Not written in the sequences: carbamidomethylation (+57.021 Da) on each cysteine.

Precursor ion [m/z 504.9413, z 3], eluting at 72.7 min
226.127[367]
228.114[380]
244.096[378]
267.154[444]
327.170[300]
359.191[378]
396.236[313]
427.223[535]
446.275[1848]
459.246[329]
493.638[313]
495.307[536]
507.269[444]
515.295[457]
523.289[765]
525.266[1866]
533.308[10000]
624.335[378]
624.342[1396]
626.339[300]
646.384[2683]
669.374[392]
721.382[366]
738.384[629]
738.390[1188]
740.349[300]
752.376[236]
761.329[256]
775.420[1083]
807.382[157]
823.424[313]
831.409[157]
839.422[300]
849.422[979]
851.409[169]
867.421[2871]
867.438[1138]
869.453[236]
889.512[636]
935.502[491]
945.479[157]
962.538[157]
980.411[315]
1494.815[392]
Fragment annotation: y5+ (533.308), b8+ (867.421), y6+ (646.384), b5+ (525.266), y4+ (446.275), y7+ (775.420), b8-H2O+ (849.422), PPTQV internal (523.289), b7+ (738.384), y5-H2O+ (515.295), y5++ (267.154), ISGT internal (359.191), b6+ (624.335), a8+ (839.422)
Interpretation: TPPTQVNEISGTIR - 90%
Mass error: +5.1 ppm
Share of listed intensity explained: 66%
Bonds covered: 6 of 13
Measured neutral mass: 1511.802 Da

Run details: Source organism: Xenopus laevis. Sample conditions: material: chromatin immunoprecipitate from sperm nuclei replicated in egg extract; extract: formaldehyde cross-linked chromatin immunoprecipitation, in-gel tryptic digest. Protease: trypsin. Tandem mass spectra were obtained on TripleTOF 4600.